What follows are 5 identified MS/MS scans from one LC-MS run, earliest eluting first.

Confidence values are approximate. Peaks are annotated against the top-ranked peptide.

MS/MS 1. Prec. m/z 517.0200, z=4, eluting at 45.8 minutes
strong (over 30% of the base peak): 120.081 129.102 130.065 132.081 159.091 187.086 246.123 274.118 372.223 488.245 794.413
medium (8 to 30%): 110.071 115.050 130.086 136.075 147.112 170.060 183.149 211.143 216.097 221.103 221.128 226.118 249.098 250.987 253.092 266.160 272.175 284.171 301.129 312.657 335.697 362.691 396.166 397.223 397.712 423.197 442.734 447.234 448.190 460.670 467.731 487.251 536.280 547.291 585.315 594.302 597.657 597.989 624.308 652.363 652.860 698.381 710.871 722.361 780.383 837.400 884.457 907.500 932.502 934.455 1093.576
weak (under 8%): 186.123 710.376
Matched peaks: imm. H (110.071); y1-H2O (129.102); y1-NH3 (130.086); imm. Y (136.075); y1 (147.112); imm. W (159.091); y5++ (312.657); y3 (372.223); PIW internal (397.223); y7++ (397.712); GLHD internal (423.197); y4 (487.251); y9++ (547.291); y5 (624.308); y11++ (652.363); y11++ iso1 (652.860); y7 (794.413); y8 (907.500); y9 (1093.576)
Possible sequences:
1. [+42.0106]-GYQRSQPIWIGLHDPQK 0.99
Formula: C94H141N27O26 | Monoisotopic mass: 2064.0541 Da | Matched intensity: 36% | Cleavages seen: 8 of 16 | Protein's organism: Homo sapiens | Neutral mass: 2064.051 Da

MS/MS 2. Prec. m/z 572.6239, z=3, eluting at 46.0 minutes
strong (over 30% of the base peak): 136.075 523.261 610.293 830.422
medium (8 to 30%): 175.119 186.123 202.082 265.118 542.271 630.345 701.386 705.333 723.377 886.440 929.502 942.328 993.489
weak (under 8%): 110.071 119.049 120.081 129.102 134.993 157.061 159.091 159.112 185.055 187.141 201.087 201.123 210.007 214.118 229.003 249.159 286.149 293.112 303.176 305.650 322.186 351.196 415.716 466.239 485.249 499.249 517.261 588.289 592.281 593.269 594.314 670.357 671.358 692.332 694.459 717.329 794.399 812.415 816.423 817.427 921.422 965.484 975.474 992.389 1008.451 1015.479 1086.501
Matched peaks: imm. Y (136.075); y1 (175.119); EA internal (201.087); IS internal (201.123); EY-CO internal (265.118); y2-NH3 (286.149); EY internal (293.112); y2 (303.176); y5++ (305.650); b7++ (351.196); b8++ (415.716); y3 (466.239); b5-H2O (499.249); b5 (517.261); y4 (523.261); y5-H2O (592.281); y5-NH3 (593.269); y5 (610.293); b6 (630.345); b7 (701.386); y6 (723.377); b8-H2O (812.415); b8 (830.422); y7 (886.440); b9-H2O (975.474); b9 (993.489); y8 (1015.479)
Possible sequences:
1. KEASTIAEYISGYQR 0.99
Formula: C75H118N20O26 | Monoisotopic mass: 1714.8526 Da | Matched intensity: 68% | Cleavages seen: 10 of 14 | Protein's organism: Homo sapiens | Neutral mass: 1714.850 Da

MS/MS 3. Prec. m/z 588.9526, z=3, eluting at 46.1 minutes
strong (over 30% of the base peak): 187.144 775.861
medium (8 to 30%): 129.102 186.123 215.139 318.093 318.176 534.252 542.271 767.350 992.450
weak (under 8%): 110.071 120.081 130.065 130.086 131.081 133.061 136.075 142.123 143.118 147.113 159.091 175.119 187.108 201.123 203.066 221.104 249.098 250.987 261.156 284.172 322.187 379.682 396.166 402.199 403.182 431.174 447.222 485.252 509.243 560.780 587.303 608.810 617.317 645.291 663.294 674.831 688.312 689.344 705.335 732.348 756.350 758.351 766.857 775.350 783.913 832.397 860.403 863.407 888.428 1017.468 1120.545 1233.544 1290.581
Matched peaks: y2++ (131.081); y1 (133.061); GK internal (186.123); a2 (187.144); LS internal (201.123); SD internal (203.066); b2 (215.139); y2 (261.156); SDD internal (318.093); y3 (318.176); y7-H2O++ (379.682); SEGK internal (402.199); LSDD internal (431.174); y4 (447.222); y5 (534.252); y10++ (560.780); y11-NH3++ (608.810); y11++ (617.317); y6 (663.294); y12++ (674.831); y13++ (732.348); y14-H2O++ (766.857); y14-NH3++ (767.350); y14++ (775.861); y15++ (832.397); y8 (863.407); y9 (992.450); y10 (1120.545)
Possible sequences:
1. TLSDDIKESLESEGKN 0.99
Formula: C72H121N19O32 | Monoisotopic mass: 1763.8425 Da | Matched intensity: 67% | Cleavages seen: 14 of 15 | Protein's organism: Homo sapiens | Neutral mass: 1763.836 Da

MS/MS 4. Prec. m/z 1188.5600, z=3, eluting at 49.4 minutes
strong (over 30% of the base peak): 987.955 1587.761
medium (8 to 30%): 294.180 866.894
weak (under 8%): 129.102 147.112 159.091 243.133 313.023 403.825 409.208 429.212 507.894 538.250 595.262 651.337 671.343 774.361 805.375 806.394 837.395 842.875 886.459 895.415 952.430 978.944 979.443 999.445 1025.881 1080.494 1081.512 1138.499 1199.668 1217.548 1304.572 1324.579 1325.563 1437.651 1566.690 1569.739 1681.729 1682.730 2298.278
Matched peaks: y1-H2O (129.102); y1 (147.112); imm. W (159.091); IE internal (243.133); y2 (294.180); y3 (409.208); IEW internal (429.212); y4 (538.250); y5 (651.337); y7 (837.395); y14++ (866.894); y8 (952.430); y16-H2O++ (978.944); y16-NH3++ (979.443); y16++ (987.955); y9 (1080.494); y10 (1217.548); y11 (1304.572)
Possible sequences:
1. [+42.0106]-EDKETMEKAVEEKIEWLESHQDADIEDFK 0.90
Formula: C154H235N37O58S | Monoisotopic mass: 3562.6297 Da | Matched intensity: 59% | Cleavages seen: 12 of 28 | Protein's organism: Homo sapiens | Neutral mass: 3562.658 Da

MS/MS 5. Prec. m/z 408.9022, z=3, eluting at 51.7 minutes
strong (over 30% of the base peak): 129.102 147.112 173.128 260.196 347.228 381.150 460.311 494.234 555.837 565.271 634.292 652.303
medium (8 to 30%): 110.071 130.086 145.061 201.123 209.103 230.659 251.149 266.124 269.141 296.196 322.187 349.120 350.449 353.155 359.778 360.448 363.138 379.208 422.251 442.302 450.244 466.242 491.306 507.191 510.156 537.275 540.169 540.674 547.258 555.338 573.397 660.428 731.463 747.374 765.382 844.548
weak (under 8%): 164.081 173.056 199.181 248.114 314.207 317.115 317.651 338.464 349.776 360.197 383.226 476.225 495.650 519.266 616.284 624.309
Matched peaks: imm. H (110.071); y1-H2O (129.102); y1-NH3 (130.086); a2 (145.061); y1 (147.112); b2 (173.056); SI-CO internal (173.128); SI internal (201.123); AH internal (209.103); y4++ (230.659); HL internal (251.149); y2 (260.196); GAH internal (266.124); SIL-H2O internal (296.196); SIL internal (314.207); b7-H2O++ (317.651); AHL internal (322.187); y3 (347.228); a4 (353.155); b4-H2O (363.138); GAHL internal (379.208); b4 (381.150); y4-H2O (442.302); y4 (460.311); a5 (466.242); b5-H2O (476.225); y9++ (491.306); b5 (494.234); a6 (537.275); b6-H2O (547.258); y11++ (555.338); b6 (565.271); y5 (573.397); a7 (624.309); b7-H2O (634.292); b7 (652.303); y6 (660.428); y7 (731.463); b8-H2O (747.374); b8 (765.382); y8 (844.548)
Possible sequences:
1. N[+0.9840]GAHLASILSLK 0.99
Formula: C54H93N15O17 | Monoisotopic mass: 1223.6874 Da | Matched intensity: 80% | Cleavages seen: 11 of 11 | Protein's organism: Homo sapiens | Neutral mass: 1223.685 Da

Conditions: The biological source of the sample is Homo sapiens. Fragmentation | HCD.